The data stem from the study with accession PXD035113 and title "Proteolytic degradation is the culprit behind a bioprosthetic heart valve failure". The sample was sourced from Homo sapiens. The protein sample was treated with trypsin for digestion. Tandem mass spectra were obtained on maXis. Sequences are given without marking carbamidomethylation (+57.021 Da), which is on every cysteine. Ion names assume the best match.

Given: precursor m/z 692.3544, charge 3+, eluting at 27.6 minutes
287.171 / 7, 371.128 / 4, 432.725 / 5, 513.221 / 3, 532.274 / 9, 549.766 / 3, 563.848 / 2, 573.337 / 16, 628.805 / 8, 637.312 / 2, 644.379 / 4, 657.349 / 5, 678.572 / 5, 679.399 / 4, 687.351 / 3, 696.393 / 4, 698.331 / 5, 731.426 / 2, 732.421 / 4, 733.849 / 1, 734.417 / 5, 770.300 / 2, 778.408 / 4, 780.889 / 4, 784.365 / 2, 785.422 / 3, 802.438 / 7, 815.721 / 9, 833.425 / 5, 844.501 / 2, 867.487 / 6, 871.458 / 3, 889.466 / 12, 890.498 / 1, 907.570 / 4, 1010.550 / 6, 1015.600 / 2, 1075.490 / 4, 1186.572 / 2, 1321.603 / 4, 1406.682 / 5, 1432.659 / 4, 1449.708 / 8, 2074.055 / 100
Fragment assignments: 573.337 [y5]; 287.171 [y5 2+]; 644.379 [y6 +A]; 802.438 [y8 +AS]; 889.466 [y9 +S]; 1186.572 [b10]; 637.312 [b11 2+ +S]; 785.422 [y8-NH3]; 871.458 [y9-H2O]; 657.349 [y13-NH3 2+]; 778.408 [y15-H2O 2+]; 371.128 [b3-H2O]; 628.805 [b11-NH3 2+]
Candidate peptides: {"DSWLDKQAEISASAPTSLR": 0.60, "none of these": 0.40}